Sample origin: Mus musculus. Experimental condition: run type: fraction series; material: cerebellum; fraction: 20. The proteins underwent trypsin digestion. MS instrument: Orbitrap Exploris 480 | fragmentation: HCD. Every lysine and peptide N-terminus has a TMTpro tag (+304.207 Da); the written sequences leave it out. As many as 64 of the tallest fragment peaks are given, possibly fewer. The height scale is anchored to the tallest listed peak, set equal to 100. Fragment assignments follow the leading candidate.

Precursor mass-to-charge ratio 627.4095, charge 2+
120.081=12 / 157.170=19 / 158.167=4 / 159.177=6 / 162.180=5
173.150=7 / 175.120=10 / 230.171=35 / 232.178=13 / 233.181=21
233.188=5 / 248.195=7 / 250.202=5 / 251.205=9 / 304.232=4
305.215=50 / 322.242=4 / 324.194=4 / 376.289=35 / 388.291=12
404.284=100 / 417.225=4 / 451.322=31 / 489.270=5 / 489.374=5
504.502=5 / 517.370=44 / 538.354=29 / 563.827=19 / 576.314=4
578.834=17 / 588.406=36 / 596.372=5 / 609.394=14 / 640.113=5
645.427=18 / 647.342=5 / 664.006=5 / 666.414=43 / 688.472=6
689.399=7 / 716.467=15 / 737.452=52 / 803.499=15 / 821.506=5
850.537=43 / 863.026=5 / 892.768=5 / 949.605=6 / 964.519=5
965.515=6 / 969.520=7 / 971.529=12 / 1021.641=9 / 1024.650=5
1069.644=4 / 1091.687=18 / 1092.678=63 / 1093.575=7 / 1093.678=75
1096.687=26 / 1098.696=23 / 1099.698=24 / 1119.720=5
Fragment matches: y1 +K 451.322, y2 +S 538.354, y3 +A 609.394, y4 +G 666.414, y5 +A 737.452, y6 +I 850.537, b1 +V 404.284, b2 +I 517.370, b3 +A 588.406, b4 +G 645.427, b5 +A 716.467, b6 +S 803.499, a1 376.289, a2 489.374, a5 688.472, tag ion 305.215
Peptide: VIAGASK
Match confidence: 0.99
Error: +3.5 ppm
Explained intensity: 48%
Protein match: Thyroid hormone receptor-associated protein 3 (Thrap3, Q569Z6)
Precursor neutral mass: 1252.804 Da